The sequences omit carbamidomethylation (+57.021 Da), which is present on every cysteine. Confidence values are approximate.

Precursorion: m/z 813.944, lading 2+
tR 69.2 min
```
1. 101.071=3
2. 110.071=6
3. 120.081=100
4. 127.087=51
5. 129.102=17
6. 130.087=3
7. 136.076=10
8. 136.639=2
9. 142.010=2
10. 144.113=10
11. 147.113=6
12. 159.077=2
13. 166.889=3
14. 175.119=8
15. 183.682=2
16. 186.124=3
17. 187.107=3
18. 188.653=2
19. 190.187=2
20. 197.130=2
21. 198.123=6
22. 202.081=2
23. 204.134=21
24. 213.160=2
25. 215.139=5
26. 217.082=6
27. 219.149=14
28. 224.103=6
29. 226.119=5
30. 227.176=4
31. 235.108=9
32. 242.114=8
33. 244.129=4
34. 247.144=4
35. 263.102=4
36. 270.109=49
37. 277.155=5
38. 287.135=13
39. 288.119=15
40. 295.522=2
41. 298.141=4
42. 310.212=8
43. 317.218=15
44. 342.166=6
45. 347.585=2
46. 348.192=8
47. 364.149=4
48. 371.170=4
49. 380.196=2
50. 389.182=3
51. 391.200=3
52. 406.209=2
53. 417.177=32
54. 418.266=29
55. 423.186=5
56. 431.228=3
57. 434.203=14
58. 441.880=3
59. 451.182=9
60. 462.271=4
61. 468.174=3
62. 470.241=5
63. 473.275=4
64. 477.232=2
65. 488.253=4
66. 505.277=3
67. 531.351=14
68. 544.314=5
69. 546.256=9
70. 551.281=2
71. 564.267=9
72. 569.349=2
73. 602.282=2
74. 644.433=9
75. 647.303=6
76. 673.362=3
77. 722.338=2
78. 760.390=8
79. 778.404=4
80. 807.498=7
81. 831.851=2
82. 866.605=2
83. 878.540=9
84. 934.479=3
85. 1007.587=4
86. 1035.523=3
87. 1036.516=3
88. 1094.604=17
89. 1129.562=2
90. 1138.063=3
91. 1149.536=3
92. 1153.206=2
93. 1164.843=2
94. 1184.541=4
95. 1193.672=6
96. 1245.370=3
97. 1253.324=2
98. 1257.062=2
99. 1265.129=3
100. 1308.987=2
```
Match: (+43.01)-KDFVSEAYLLTLGK (0.55) / (+43.01)-KDFVSEAYLITLGK (0.25) / K(+43.01)DFVSEAYLLTLGK (0.20)
Measured neutral mass: 1625.873 Da
Fragment annotation for the leading candidate: y(1) +K = 147.113 | y(2) +G = 204.134 | y(3) +L = 317.218 | y(4) +T = 418.266 | y(5) +L = 531.351 | y(6) +L = 644.433 | y(7) +Y = 807.498 | y(8) +A = 878.540 | y(10) +SE = 1094.604 | y(11) +V = 1193.672 | b(2) +(+43.01)-KD = 287.135 | b(3) +F = 434.203 | y(1)-18 = 129.102 | y(1)-17 = 130.087 | y(2)-18 = 186.124 | y(2)-17 = 187.107 | b(2)-17 = 270.109 | b(3)-17 = 417.177 | a(1) = 144.113 | a(3) = 406.209 | int. LT-18 = 197.130 | int. LT = 215.139 | int. SE = 217.082 | int. FV-28 = 219.149 | int. LL = 227.176 | int. AY = 235.108 | int. FV = 247.144 | int. DF = 263.102 | int. YL = 277.155 | int. SEA = 288.119 | int. AYL = 348.192 | int. EAY = 364.149 | int. SEAY = 451.182 | int. EAYL = 477.232 | imm(F) = 120.081 | imm(Y) = 136.076

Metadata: Taxonomy: Homo sapiens. Conditions of this sample: clinical group: histologically normal; time: adult; material: CD4+ T cells; extract: SDS-PAGE gel protein fractionation; method: gel fractionation, LTQ Orbitrap Velos; fraction: 37. Proteolysis was carried out with trypsin. Note that fragmentation was by HCD.